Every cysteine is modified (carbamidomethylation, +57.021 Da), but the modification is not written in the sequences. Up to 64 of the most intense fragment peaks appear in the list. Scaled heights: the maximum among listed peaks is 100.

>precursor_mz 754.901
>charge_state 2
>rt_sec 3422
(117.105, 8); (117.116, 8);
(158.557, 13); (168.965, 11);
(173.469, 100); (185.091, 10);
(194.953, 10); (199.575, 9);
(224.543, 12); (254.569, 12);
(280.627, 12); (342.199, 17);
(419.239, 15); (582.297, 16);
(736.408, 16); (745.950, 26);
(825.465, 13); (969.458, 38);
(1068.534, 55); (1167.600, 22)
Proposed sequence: IDIVVCNLYPFR [strong, 90%]
Calculated monoisotopic mass: 1507.7857 Da
Bonds covered: 5 of 11
Source protein: IMPcyclohydrolase/phosphoribosylaminoimidazoleca rboxamideformyltransferase (ade10, B6K7H0)
Position in protein: 92-103
Species: Schizosaccharomyces japonicus
Neutral mass: 1507.787 Da
Order taken from the database: I1-I3, C6-L8, P10-R12
Labelled peaks: b3 (342.199), y3 (419.239), y4 (582.297), y7 (969.458), y8 (1068.534), y9 (1167.600)

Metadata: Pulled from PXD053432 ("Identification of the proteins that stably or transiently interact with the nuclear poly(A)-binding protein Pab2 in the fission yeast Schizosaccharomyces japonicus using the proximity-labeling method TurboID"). Taxon: Schizosaccharomyces japonicus. Experimental condition: material: vegetative cells; genotype: parental strain (untagged); treatment: no bait (parental control); extract: streptavidin enrichment of biotinylated proteins. Digested with trypsin. Tandem mass spectra were obtained on Orbitrap Fusion by means of HCD fragmentation.